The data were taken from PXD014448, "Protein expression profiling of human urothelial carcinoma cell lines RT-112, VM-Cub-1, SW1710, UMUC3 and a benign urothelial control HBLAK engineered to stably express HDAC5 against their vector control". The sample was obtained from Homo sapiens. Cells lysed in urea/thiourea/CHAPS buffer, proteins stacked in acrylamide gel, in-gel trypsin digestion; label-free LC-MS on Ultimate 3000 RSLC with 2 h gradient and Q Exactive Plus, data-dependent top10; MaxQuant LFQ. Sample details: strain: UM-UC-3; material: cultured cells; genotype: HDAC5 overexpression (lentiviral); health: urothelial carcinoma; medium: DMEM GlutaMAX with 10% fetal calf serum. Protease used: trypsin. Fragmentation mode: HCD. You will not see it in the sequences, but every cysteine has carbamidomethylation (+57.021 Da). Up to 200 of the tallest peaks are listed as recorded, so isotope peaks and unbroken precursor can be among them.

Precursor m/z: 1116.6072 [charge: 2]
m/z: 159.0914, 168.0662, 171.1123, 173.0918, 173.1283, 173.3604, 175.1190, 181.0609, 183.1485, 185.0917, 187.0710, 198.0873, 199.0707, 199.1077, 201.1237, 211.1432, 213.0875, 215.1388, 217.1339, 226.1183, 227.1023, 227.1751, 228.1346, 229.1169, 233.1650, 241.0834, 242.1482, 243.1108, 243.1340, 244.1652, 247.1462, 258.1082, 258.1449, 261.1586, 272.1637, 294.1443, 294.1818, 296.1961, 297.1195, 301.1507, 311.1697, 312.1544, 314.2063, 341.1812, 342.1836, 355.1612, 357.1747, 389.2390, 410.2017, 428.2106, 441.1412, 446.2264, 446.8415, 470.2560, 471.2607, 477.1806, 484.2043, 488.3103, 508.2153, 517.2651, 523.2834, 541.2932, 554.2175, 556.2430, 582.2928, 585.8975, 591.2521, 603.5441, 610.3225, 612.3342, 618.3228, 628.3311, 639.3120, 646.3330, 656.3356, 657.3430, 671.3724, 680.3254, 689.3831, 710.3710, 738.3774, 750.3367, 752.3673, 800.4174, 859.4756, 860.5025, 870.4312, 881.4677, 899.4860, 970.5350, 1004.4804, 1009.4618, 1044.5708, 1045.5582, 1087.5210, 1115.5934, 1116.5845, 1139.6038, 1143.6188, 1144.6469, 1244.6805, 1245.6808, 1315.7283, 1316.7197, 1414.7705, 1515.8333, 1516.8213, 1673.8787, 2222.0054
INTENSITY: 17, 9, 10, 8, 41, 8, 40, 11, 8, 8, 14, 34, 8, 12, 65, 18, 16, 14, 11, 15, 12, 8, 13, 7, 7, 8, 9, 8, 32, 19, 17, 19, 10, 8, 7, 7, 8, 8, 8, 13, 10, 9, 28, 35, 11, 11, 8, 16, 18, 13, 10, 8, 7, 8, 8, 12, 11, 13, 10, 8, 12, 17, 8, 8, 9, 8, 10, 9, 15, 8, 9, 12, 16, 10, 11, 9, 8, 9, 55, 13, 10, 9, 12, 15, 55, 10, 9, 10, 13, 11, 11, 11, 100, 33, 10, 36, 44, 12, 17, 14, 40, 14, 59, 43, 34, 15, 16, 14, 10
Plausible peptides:
1. SILSSASATVATVGQGISNVIEK (prob. 99%)
Formula: C95H166N26O35
Calculated monoisotopic mass: 2231.2009 Da
Precursor error: -0.5 ppm
Explained intensity: 43%
Protein: Protein FAM114A2 (FAM114A2, Q9NRY5)
Species: Homo sapiens
Residues the ladder does not order: S1-I2, S4-A6, G14-Q15, G16-I17, S18-N19, I21-K23
Matched peaks:
171.1123,internal-VA
173.0918,internal-AT
173.1283,a2
201.1237,b2
215.1388,internal-IE-CO
227.1751,internal-IL
243.1340,internal-IE
258.1449,y2-H2O
296.1961,b3-H2O
301.1507,internal-SNV
314.2063,b3
389.2390,y3
470.2560,b5-H2O
488.3103,y4
541.2932,b6-H2O
628.3311,b7-H2O
646.3330,b7
671.3724,y6-H2O
689.3831,y6
800.4174,b9-H2O
859.4756,y8
899.4860,b10-H2O
970.5350,b11-H2O
1044.5708,y10
1143.6188,y11
1244.6805,y12
1245.6808,y12 13C
1315.7283,y13
1414.7705,y14
1515.8333,y15
1673.8787,y17